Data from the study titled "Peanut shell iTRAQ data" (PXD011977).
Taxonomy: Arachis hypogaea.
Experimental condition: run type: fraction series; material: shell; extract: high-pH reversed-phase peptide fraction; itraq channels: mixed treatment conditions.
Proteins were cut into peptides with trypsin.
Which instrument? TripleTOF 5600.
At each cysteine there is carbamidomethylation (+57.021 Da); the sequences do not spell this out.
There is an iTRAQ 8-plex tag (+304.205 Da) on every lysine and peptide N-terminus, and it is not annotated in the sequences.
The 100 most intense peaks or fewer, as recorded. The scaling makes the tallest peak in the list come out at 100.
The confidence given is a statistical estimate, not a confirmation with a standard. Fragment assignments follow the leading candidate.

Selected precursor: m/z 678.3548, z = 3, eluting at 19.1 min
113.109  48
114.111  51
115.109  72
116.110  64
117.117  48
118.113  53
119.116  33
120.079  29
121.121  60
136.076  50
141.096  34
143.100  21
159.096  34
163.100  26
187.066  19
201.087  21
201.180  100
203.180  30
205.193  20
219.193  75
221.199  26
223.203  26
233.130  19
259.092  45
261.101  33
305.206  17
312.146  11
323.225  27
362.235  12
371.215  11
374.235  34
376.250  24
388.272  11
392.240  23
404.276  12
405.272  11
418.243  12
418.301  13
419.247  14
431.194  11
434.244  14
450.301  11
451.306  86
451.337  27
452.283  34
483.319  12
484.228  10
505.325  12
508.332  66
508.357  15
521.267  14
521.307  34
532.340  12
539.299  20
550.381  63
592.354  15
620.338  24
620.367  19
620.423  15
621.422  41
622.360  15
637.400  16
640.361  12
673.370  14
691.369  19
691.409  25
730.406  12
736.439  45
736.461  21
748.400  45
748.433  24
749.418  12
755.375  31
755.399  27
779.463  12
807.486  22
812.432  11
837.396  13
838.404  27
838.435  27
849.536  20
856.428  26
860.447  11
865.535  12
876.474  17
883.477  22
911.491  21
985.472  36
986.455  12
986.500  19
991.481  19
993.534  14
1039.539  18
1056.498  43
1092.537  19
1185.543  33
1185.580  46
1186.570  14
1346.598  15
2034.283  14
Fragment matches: y2 550.381, y3 621.422, b1 452.283, b2 539.299, b3 640.361, b4 755.399, b5 856.428, b6 985.472, b7 1056.498, b8 1185.543, b2-H2O 521.307, b3-H2O 622.360, b5-H2O 838.435, reporter 113.109, reporter 114.111, reporter 115.109, reporter 116.110, reporter 117.117, reporter 118.113, reporter 119.116, reporter 121.121
Possible peptides:
1) FSTDTEAELNAVK (0.99)
Modifications: only the fixed ones
Theoretical neutral mass: 2032.0938 Da
Matched intensity: 31%
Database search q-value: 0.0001
From protein: Formate--tetrahydrofolate ligase (Ahy_A09g041768, A0A445BDW2)
Position in protein: 460-472
Organism: Arachis hypogaea